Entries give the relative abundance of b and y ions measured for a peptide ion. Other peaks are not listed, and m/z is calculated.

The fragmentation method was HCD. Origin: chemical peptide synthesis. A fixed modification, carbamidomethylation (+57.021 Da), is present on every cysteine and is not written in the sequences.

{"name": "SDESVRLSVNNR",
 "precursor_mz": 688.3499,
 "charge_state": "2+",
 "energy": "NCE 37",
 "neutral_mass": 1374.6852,
 "peak_list": [[175.119,32.0,"y1"],[203.066,29.0,"b2"],[289.162,5.0,"y2"],[332.109,16.0,"b3"],[403.205,8.0,"y3"],[419.141,10.0,"b4"],[429.749,4.0,"y7²⁺"],[479.283,6.0,"y8²⁺"],[502.273,6.0,"y4"],[522.799,30.0,"y9²⁺"],[587.320,100.0,"y10²⁺"],[589.305,32.0,"y5"],[644.834,1.0,"y11²⁺"],[674.310,11.0,"b6"],[702.389,39.0,"y6"],[787.394,4.0,"b7"],[874.427,9.0,"b8"],[973.495,6.0,"b9"],[1087.538,9.0,"b10"],[1201.581,6.0,"b11"]]}

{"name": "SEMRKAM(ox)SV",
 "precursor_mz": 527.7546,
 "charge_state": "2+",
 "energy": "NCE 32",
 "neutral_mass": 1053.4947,
 "peak_list": [[118.086,17.5,"y1"],[205.118,80.0,"y2"],[217.082,85.0,"b2"],[316.663,7.5,"b5²⁺"],[352.154,7.5,"y3"],[352.181,12.5,"b6²⁺"],[419.717,100.0,"y7²⁺"],[425.699,50.0,"b7²⁺"],[469.215,55.0,"b8²⁺"],[484.239,15.0,"y8²⁺"],[504.223,27.5,"b4"],[551.286,7.5,"y5"],[632.318,55.0,"b5"],[703.356,80.0,"b6"],[707.387,12.5,"y6"],[838.427,37.5,"y7"],[850.391,35.0,"b7"]]}

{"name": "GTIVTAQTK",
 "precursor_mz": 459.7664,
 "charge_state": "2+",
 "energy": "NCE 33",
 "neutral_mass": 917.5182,
 "peak_list": [[147.113,23.0,"y1"],[159.076,16.0,"b2"],[248.160,32.0,"y2"],[272.160,12.0,"b3"],[371.229,3.0,"b4"],[376.219,17.0,"y3"],[447.256,28.0,"y4"],[548.304,100.0,"y5"],[647.372,77.0,"y6"],[760.456,16.0,"y7"]]}

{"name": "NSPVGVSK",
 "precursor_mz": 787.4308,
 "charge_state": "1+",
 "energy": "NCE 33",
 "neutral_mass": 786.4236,
 "peak_list": [[147.113,5.0,"y1"],[202.082,12.0,"b2"],[234.145,14.0,"y2"],[299.135,14.0,"b3"],[333.213,9.0,"y3"],[390.235,53.0,"y4"],[398.203,8.0,"b4"],[455.225,23.0,"b5"],[489.303,4.0,"y5"],[554.293,22.0,"b6"],[586.356,100.0,"y6"],[641.325,4.0,"b7"],[673.388,14.0,"y7"]]}

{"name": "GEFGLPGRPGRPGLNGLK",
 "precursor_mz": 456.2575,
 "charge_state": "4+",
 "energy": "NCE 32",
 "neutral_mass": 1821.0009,
 "peak_list": [[147.113,19.0,"y1"],[187.071,28.0,"b2"],[260.197,1.0,"y2"],[317.218,1.0,"y3"],[440.262,48.0,"y13³⁺"],[477.956,10.0,"y14³⁺"],[496.963,67.0,"y15³⁺"],[504.801,4.0,"y10²⁺"],[545.986,100.0,"y16³⁺"],[611.362,2.0,"y12²⁺"],[659.889,53.0,"y13²⁺"],[698.420,7.0,"y7"],[716.431,6.0,"y14²⁺"],[744.942,22.0,"y15²⁺"],[1008.595,2.0,"y10"]]}

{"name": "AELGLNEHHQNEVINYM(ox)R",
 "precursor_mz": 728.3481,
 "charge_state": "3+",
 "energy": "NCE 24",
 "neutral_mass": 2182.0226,
 "peak_list": [[175.119,4.2,"y1"],[201.087,68.4,"b2"],[314.171,14.7,"b3"],[371.193,13.7,"b4"],[484.277,7.4,"b5"],[485.218,2.1,"y3"],[565.273,4.2,"b10²⁺"],[591.782,5.3,"y9²⁺"],[599.261,16.8,"y4"],[622.294,9.5,"b11²⁺"],[660.312,8.4,"y10²⁺"],[686.816,29.5,"b12²⁺"],[712.345,30.5,"y5"],[727.362,4.2,"b7"],[736.350,26.3,"b13²⁺"],[792.892,8.4,"b14²⁺"],[793.362,9.5,"y12²⁺"],[811.413,14.7,"y6"],[849.913,3.2,"b15²⁺"],[850.384,51.6,"y13²⁺"],[864.421,3.2,"b8"],[906.926,16.8,"y14²⁺"],[935.437,100.0,"y15²⁺"],[940.456,6.3,"y7"],[991.979,68.4,"y16²⁺"],[1001.480,7.4,"b9"],[1054.499,7.4,"y8"],[1056.500,3.2,"y17²⁺"],[1182.557,2.1,"y9"]]}

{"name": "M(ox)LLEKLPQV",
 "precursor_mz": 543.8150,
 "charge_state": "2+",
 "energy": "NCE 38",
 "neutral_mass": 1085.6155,
 "peak_list": [[118.086,7.0,"y1"],[246.145,12.0,"y2"],[261.127,32.0,"b2"],[343.198,100.0,"y3"],[374.211,29.0,"b3"],[421.246,2.0,"b7²⁺"],[456.282,10.0,"y4"],[503.253,8.0,"b4"],[584.377,5.0,"y5"],[631.348,4.0,"b5"],[713.419,7.0,"y6"],[744.432,10.0,"b6"],[826.503,4.0,"y7"]]}

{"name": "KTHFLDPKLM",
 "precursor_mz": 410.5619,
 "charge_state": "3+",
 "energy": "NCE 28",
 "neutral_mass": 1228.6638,
 "peak_list": [[150.058,39.0,"y1"],[184.108,2.0,"b3²⁺"],[230.150,2.0,"b2"],[244.649,12.0,"y4²⁺"],[257.642,6.0,"b4²⁺"],[263.142,16.0,"y2"],[314.184,13.0,"b5²⁺"],[367.209,28.0,"b3"],[371.698,48.0,"b6²⁺"],[391.237,11.0,"y3"],[420.224,3.0,"b7²⁺"],[432.238,2.0,"y7²⁺"],[484.272,12.0,"b8²⁺"],[488.290,100.0,"y4"],[500.768,1.0,"y8²⁺"],[514.277,15.0,"b4"],[540.814,8.0,"b9²⁺"],[551.292,11.0,"y9²⁺"],[603.317,21.0,"y5"],[627.361,4.0,"b5"],[716.401,7.0,"y6"],[742.388,16.0,"b6"],[839.441,4.0,"b7"],[863.470,3.0,"y7"]]}

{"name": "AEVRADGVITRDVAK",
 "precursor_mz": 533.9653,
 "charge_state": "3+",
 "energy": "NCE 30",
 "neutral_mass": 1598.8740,
 "peak_list": [[147.113,41.2,"y1"],[218.150,11.8,"y2"],[317.218,23.5,"y3"],[401.743,11.8,"y7²⁺"],[479.788,23.5,"y9²⁺"],[642.339,100.0,"b12²⁺"],[689.394,17.7,"y6"],[691.873,41.2,"b13²⁺"],[699.342,17.7,"b7"],[727.392,100.0,"b14²⁺"],[798.410,17.7,"b8"],[802.478,11.8,"y7"]]}

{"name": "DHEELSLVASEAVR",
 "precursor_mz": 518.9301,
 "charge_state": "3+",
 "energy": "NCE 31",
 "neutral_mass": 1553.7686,
 "peak_list": [[175.119,8.0,"y1"],[253.093,6.0,"b2"],[274.187,4.0,"y2"],[281.153,3.0,"y5²⁺"],[316.672,2.0,"y6²⁺"],[345.224,18.0,"y3"],[356.151,2.0,"b6²⁺"],[382.136,6.0,"b3"],[412.693,3.0,"b7²⁺"],[462.227,3.0,"b8²⁺"],[474.267,18.0,"y4"],[511.178,14.0,"b4"],[561.299,64.0,"y5"],[624.262,20.0,"b5"],[632.336,100.0,"y6"],[711.294,34.0,"b6"],[731.405,25.0,"y7"],[824.378,27.0,"b7"],[844.489,2.0,"y8"],[923.447,8.0,"b8"],[994.484,1.0,"b9"]]}